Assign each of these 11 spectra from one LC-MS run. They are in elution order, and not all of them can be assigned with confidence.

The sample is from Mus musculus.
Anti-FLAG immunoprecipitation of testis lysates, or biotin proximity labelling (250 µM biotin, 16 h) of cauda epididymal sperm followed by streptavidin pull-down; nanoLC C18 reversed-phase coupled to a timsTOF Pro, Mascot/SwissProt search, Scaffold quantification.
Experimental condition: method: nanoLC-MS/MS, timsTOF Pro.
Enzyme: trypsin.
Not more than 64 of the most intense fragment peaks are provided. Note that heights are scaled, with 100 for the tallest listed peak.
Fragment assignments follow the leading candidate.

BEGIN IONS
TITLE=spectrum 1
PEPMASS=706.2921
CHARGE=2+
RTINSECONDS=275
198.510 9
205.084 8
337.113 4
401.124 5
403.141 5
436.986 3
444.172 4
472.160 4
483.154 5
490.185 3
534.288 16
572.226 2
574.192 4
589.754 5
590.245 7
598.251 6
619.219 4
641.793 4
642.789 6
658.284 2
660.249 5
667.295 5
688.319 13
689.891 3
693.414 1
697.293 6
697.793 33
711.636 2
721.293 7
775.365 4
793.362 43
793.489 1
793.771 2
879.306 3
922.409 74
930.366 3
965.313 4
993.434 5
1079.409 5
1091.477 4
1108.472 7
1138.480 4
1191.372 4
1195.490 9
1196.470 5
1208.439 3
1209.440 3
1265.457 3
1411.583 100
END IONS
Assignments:
  401.124 b4-18
  403.141 internal SDAE
  472.160 b5-18
  490.185 b5
  534.288 y5
  589.754 y12-17(2+)
  598.251 y12(2+)
  619.219 b6
  688.319 y7-18
  697.293 parent-18(2+)
  697.793 parent-17(2+)
  775.365 y8-18
  793.362 y8
  922.409 y9
  965.313 b10
  993.434 y10
  1108.472 y11
  1195.490 y12
  1208.439 b12
  1209.440 b12 iso1
  1265.457 b13
Candidate sequences:
  ESSDAESGDSKDGK, very high

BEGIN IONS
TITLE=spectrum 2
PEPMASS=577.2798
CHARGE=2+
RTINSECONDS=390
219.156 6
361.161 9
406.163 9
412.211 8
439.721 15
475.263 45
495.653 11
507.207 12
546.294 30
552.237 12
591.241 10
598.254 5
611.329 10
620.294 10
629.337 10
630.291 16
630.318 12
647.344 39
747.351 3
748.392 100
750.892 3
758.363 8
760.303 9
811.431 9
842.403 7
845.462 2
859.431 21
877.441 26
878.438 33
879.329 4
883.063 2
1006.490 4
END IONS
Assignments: nothing assigned
Candidate sequences: no confident match

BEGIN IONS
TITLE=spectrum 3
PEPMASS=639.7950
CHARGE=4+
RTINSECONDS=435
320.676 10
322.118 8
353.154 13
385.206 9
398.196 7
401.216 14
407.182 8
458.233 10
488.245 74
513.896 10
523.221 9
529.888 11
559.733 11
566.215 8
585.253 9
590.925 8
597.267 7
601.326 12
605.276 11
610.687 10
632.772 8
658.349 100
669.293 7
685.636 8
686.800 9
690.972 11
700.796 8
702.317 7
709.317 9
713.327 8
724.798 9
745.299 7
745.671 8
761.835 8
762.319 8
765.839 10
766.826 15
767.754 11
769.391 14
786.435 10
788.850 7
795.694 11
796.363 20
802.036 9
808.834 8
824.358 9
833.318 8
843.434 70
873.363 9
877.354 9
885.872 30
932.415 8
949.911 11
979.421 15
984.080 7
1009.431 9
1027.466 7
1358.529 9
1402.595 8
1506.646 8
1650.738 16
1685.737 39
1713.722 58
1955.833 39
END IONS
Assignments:
  320.676 y6-18(2+)
  401.216 y3
  488.245 y4
  590.925 b16(3+)
  601.326 y5
  605.276 b6
  658.349 y6
  700.796 b12(2+)
  769.391 y7-17
  843.434 y8
  877.354 b16-17(2+)
  885.872 b16(2+)
  949.911 b17(2+)
  1685.737 a15
  1713.722 b15
  1955.833 b18
Candidate sequences:
  HQGPGQDHEREEQGQGQGLSPER, high

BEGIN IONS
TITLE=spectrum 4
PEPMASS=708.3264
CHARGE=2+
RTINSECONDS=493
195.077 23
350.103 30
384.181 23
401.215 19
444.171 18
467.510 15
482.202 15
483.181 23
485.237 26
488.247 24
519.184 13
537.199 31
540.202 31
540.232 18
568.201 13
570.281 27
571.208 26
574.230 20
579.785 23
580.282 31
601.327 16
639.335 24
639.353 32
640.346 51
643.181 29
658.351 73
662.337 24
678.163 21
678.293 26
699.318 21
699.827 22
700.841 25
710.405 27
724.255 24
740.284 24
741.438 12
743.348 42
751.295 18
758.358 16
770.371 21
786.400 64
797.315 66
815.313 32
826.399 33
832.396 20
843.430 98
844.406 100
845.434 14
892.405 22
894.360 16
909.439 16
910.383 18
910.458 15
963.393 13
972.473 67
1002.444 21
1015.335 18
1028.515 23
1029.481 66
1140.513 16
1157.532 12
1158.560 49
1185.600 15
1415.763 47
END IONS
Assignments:
  384.181 y3-17
  401.215 y3
  444.171 b4
  488.247 y4
  570.281 y11-18(2+)
  601.327 y5
  640.346 y6-18
  658.351 y6
  699.318 parent-18(2+)
  740.284 b7-18
  786.400 y7
  797.315 b8-18
  815.313 b8
  826.399 y8-17
  843.430 y8
  910.383 b9-18
  972.473 y9
  1029.481 y10
  1140.513 y11-17
Candidate sequences:
  EEQGQ[Deamidated]GQGLSPER, very high

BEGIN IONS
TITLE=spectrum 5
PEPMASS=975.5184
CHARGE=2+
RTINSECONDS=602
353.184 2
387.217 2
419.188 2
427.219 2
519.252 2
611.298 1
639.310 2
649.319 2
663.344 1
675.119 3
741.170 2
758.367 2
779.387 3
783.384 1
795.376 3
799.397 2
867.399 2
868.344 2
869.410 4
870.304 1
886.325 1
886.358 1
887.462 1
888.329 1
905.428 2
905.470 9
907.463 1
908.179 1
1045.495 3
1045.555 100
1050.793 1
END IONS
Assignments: nothing assigned
Candidate sequences: unknown

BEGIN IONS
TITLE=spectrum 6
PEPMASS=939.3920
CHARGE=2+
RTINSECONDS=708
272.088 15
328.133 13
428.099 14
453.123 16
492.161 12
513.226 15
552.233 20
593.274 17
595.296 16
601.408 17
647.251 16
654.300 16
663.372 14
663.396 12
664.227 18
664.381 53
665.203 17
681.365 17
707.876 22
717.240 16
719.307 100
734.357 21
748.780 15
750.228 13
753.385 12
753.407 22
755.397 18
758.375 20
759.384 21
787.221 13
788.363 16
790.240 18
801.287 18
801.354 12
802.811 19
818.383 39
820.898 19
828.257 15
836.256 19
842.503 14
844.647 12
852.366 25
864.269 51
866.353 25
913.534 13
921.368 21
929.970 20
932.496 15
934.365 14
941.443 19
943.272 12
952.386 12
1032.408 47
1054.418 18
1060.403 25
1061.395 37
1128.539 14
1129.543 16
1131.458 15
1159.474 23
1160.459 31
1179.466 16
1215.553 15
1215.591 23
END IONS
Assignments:
  719.307 y6
  750.228 b7
  790.240 b8-17
  801.354 y7-17
  818.383 y7
  864.269 b9
  1032.408 a11
  1060.403 b11
  1128.539 y11
  1129.543 y11 iso1
  1159.474 b12
  1215.591 y12
Candidate sequences:
  DSC[Carbamidomethyl]QGDSGGPVVC[Carbamidomethyl]NGQLQ, moderate

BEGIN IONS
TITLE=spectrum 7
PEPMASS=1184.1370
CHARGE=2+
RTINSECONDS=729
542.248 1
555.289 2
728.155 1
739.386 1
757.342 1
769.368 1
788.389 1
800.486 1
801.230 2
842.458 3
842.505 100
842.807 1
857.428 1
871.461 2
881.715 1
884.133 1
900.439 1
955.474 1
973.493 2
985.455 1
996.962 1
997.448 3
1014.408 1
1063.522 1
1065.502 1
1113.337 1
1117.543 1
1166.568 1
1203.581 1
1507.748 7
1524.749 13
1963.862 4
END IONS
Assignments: nothing assigned
Candidate sequences: no peptide assigned

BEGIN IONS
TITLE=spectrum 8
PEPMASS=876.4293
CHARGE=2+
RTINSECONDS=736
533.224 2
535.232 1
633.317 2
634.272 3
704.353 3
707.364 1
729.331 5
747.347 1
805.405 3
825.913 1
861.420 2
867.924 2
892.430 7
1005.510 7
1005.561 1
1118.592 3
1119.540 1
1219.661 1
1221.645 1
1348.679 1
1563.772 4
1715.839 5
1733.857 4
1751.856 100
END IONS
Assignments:
  533.224 b5
  633.317 y6
  634.272 b6
  704.353 y7
  729.331 b7-18
  747.347 b7
  805.405 y8
  825.913 y16(2+)
  867.924 parent-17(2+)
  892.430 y9
  1005.510 y10
  1118.592 y11
  1119.540 b11
  1219.661 y12
  1348.679 y13
  1563.772 y15
  1751.856 parent
Candidate sequences:
  TSSQETLLSTAADKDGK, very high

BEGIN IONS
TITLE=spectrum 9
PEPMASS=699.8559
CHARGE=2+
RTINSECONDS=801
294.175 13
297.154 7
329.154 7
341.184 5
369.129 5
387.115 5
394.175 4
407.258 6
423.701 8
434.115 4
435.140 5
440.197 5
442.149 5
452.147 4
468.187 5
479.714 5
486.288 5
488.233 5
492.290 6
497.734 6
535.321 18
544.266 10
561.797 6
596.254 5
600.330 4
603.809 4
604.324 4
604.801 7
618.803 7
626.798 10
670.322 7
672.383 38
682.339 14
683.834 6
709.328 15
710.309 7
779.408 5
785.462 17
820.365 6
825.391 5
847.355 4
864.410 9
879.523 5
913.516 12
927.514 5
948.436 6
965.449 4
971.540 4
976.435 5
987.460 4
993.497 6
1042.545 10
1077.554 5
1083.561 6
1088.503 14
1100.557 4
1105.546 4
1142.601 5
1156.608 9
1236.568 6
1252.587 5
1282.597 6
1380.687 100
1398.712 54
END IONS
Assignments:
  294.175 y2
  329.154 a3
  407.258 y3
  423.701 b7-18(2+)
  468.187 b4-18
  492.290 internal LHQL
  535.321 y4
  544.266 b9-18(2+)
  626.798 b10(2+)
  672.383 y5
  709.328 b6-18
  710.309 b6-17
  785.462 y6
  847.355 b7-17
  864.410 b7
  913.516 y7
  1042.545 y8
  1088.503 b9-17
  1105.546 b9
  1156.608 y9
  1252.587 b10
  1398.712 parent
Candidate sequences:
  QNNEQLHQLFK, very high

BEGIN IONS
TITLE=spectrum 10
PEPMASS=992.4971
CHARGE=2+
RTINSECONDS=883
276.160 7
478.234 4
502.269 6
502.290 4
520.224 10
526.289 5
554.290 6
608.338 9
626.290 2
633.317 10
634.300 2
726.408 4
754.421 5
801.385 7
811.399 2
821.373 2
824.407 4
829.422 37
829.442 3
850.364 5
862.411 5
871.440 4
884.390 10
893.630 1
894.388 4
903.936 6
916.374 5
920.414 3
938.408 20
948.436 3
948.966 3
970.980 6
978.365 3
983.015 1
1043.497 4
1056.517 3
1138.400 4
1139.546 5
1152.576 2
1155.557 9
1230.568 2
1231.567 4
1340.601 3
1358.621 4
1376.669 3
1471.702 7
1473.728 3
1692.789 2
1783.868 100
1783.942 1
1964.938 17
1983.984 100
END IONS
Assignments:
  276.160 y2
  520.224 y4
  554.290 internal PSQLQ
  608.338 b6-18
  633.317 y5
  726.408 a7
  754.421 b7
  811.399 y7-18
  829.422 y7
  948.966 y17(2+)
  1155.557 b11
  1230.568 y11
  1340.601 y12-18
  1358.621 y12
  1471.702 y13
  1783.868 y16
  1983.984 parent
Candidate sequences:
  SLPSQLQN[Deamidated]NTAPVIDEEK, low
  SLPSQLQNN[Deamidated]TAPVIDEEK, low

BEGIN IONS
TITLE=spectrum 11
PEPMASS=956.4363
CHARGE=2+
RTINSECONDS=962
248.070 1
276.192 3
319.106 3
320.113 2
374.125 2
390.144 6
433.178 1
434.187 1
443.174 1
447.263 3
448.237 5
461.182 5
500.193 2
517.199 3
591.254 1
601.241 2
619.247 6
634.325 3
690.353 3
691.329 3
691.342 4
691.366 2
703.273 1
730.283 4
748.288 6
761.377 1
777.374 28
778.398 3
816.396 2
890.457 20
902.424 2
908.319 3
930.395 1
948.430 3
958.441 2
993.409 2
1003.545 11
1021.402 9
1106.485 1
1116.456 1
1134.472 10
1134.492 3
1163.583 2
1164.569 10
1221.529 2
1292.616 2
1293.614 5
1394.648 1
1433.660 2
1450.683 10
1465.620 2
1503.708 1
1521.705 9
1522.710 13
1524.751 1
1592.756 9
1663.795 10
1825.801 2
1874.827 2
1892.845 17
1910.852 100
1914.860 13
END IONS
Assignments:
  591.254 a5
  601.241 b5-18
  619.247 b5
  691.366 y6
  730.283 b6-18
  748.288 b6
  761.377 y7-17
  778.398 y7
  930.395 b8-18
  1116.456 b10-18
  1134.472 b10
  1164.569 y11
  1293.614 y12
Candidate sequences:
  [Carbamidomethyl]-C[Carbamidomethyl]KESGELSEGSEKTSAR, low